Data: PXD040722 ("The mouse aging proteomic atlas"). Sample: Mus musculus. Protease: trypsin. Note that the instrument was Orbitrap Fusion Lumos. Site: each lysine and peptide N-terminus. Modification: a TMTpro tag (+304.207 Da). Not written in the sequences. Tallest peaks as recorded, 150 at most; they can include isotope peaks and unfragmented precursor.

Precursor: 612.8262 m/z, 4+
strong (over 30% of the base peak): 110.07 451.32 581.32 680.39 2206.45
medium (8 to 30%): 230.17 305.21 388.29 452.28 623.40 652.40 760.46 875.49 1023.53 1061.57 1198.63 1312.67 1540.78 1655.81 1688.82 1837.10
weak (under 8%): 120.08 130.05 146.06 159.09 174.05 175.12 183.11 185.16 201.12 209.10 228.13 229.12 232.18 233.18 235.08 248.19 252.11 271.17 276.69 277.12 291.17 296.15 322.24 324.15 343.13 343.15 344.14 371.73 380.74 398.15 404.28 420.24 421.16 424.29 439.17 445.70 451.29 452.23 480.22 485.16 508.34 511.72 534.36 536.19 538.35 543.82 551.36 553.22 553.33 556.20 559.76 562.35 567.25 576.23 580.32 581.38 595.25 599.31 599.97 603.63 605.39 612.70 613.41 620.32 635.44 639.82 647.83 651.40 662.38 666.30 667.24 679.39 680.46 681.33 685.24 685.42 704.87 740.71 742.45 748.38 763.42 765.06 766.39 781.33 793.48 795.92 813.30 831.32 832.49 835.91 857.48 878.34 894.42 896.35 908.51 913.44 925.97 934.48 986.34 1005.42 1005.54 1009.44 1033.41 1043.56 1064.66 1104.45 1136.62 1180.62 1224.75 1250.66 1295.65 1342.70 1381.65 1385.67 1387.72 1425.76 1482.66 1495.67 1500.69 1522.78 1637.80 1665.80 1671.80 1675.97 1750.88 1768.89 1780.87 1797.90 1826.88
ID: FEVIDDLNHWDHATK, 99%
Mods: only the fixed ones
Molecular formula: C99[13C]14H168N24[15N]4O32
Theoretical neutral mass: 2447.2731 Da
Error: +1.1 ppm
Taxon: Mus musculus
Precursor neutral mass: 2447.276 Da
Interpreted peaks: Imm-H at 110.07 | Imm-F at 120.08 | Imm-W at 159.09 | internal EV-CO at 201.12 | internal HA at 209.10 | internal LN at 228.13 | internal EV at 229.12 | internal NH at 252.11 | y2++ at 276.69 | internal HW-CO at 296.15 | intact tag at 305.21 | internal HW at 324.15 | internal IDD at 344.14 | y4-H2O++ at 371.73 | y4++ at 380.74 | a1 at 424.29 | internal HWD at 439.17 | y1 at 451.32 | b1 at 452.28 | internal DLNH at 480.22 | y2-H2O at 534.36 | internal NHWD at 553.22 | a2 at 553.33 | internal HWDH at 576.23 | b2 at 581.32 | y3-H2O at 605.39 | y3 at 623.40 | y8-H2O++ at 647.83 | a3 at 652.40 | b3-H2O at 662.38 | b3 at 680.39 | y9-NH3++ at 704.87 | y4-H2O at 742.45 | y4 at 760.46 | b4 at 793.48 | b11-H2O++ at 835.91 | y5-H2O at 857.48 | y5 at 875.49 | b5 at 908.51 | b12++ at 913.44 | y13-NH3++ at 925.97 | y13++ at 934.48 | b6 at 1023.53 | y6-H2O at 1043.56 | y6 at 1061.57 | b7 at 1136.62 | y7-H2O at 1180.62 | y7 at 1198.63 | b8 at 1250.66 | y8-NH3 at 1295.65 | y8 at 1312.67 | b9 at 1387.72 | y9 at 1425.76 | y10-H2O at 1522.78 | y10 at 1540.78 | y11-H2O at 1637.80 | y11 at 1655.81 | b11-NH3 at 1671.80 | b11 at 1688.82 | y12-H2O at 1750.88 | y12 at 1768.89